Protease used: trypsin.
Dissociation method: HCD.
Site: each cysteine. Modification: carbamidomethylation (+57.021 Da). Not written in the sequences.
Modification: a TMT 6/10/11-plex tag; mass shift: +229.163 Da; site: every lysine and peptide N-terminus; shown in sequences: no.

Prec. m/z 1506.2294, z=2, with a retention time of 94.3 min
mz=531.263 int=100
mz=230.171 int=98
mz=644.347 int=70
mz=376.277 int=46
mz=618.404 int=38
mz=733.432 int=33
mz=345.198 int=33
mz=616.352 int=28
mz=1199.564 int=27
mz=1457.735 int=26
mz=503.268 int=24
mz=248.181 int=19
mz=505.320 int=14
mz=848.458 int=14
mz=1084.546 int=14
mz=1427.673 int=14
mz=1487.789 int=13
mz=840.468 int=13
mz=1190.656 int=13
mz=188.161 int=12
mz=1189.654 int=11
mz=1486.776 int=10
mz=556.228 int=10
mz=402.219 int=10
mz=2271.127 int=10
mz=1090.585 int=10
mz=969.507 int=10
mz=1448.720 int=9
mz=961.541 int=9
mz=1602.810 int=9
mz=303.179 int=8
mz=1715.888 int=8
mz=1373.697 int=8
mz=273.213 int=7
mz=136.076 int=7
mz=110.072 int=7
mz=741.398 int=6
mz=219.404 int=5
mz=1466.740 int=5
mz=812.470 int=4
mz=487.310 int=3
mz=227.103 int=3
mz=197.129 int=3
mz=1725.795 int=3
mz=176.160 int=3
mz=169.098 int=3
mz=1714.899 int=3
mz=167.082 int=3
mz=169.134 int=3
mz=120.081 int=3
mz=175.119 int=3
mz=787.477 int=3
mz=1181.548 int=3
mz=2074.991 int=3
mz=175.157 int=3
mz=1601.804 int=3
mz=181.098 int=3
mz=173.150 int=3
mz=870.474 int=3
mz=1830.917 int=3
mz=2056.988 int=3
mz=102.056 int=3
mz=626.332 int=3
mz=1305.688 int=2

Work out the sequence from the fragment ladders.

Precursor m/z = 1506.2294, charge = 2+, neutral mass = 3010.444 Da.

In the y series, reading runs from the C-terminus and begins at water plus a proton (19.018):
y1 376.277: +357.259 = K(+229.16)
y2 505.320: +129.043 = E
y3 618.404: +113.084 = L/I
y4 733.432: +115.028 = D
y5 848.458: +115.026 = D
y6 961.541: +113.083 = L/I
y7 1090.585: +129.044 = E
y8 1189.654: +99.069 = V
Final y -> MH+: 1821.80 = a gap of unknown composition

b series, read from the N-terminus, beginning at a proton (1.007):
b1 345.198: +344.191 = D with the terminal +229.16
b2 402.219: +57.021 = G
b3 531.263: +129.044 = E
b4 644.347: +113.084 = L/I
b5 741.398: +97.051 = P
b6 840.468: +99.070 = V
b7 969.507: +129.039 = E
b8 1084.546: +115.039 = D
b9 1199.564: +115.018 = D
b11 1427.673: +228.109 = a gap that could be D + L/I, or E + V, or M + P

b 1427.673 plus y 1189.654 differs from the neutral mass plus two protons by 395.13 = a gap of unknown composition

What the steps support is DGELPVEDD{228.109}{395.13}VELDDLEK; they leave the rest open. Any L could be I.

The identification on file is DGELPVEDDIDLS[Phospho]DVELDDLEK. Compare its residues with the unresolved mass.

ID weighs 228.111, for the gap of 228.109.
LS[Phospho]D weighs 395.109, for the gap of 395.13.
Total: 3010.420 Da calculated, 3010.444 Da from the precursor.

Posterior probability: 99%
Interpreted peaks: 102.06 [imm(E)] | 169.13 [internal PV-CO] | 197.13 [internal PV] | 230.17 [intact tag] | 345.20 [b1] | 376.28 [y1] | 402.22 [b2] | 487.31 [y2-H2O] | 503.27 [a3] | 505.32 [y2] | 531.26 [b3] | 556.23 [internal PVEDD] | 616.35 [a4] | 618.40 [y3] | 626.33 [b4-H2O] | 644.35 [b4] | 733.43 [y4] | 741.40 [b5] | 812.47 [a6] | 840.47 [b6] | 848.46 [y5] | 961.54 [y6] | 969.51 [b7] | 1084.55 [b8] | 1090.59 [y7] | 1181.55 [b9-H2O] | 1189.65 [y8] | 1190.66 [y8 iso1] | 1199.56 [b9] | 1373.70 [y10-H3PO4] | 1427.67 [b11] | 1486.78 [y11-H3PO4] | 1487.79 [y11-H3PO4 iso1] | 1601.80 [y12-H3PO4] | 1714.90 [y13-H3PO4]